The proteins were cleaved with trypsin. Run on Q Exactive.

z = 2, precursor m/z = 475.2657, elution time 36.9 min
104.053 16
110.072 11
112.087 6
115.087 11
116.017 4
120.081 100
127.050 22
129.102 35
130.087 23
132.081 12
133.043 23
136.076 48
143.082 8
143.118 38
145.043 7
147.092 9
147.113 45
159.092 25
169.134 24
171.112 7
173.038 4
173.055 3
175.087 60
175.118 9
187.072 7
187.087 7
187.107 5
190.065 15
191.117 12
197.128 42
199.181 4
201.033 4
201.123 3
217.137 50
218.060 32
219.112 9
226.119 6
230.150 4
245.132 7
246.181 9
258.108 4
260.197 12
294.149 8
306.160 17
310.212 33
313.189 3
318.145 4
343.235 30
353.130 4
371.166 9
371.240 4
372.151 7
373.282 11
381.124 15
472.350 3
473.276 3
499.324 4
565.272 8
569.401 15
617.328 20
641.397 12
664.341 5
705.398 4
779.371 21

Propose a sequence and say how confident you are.
C[Carbamidomethyl]GYPVIIK - 99%

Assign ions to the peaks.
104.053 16 ?
110.072 11 ?
112.087 6 ?
115.087 11 ?
116.017 4 ?
120.081 100 ?
127.050 22 ?
129.102 35 y(1)-H2O+
130.087 23 y(1)-NH3+
132.081 12 ?
133.043 23 a(1)+
136.076 48 immonium Y
143.082 8 ?
143.118 38 ?
145.043 7 ?
147.092 9 ?
147.113 45 y(1)+
159.092 25 ?
169.134 24 ?
171.112 7 ?
173.038 4 ?
173.055 3 ?
175.087 60 ?
175.118 9 ?
187.072 7 ?
187.087 7 ?
187.107 5 ?
190.065 15 a(2)+
191.117 12 ?
197.128 42 ?
199.181 4 ?
201.033 4 ?
201.123 3 ?
217.137 50 ?
218.060 32 b(2)+
219.112 9 ?
226.119 6 ?
230.150 4 ?
245.132 7 ?
246.181 9 ?
258.108 4 ?
260.197 12 y(2)+
294.149 8 ?
306.160 17 ?
310.212 33 int(PVI)
313.189 3 ?
318.145 4 int(GYP)
343.235 30 ?
353.130 4 a(3)+
371.166 9 ?
371.240 4 ?
372.151 7 ?
373.282 11 y(3)+
381.124 15 b(3)+
472.350 3 y(4)+
473.276 3 int(YPVI)
499.324 4 ?
565.272 8 ?
569.401 15 y(5)+
617.328 20 ?
641.397 12 ?
664.341 5 ?
705.398 4 ?
779.371 21 ?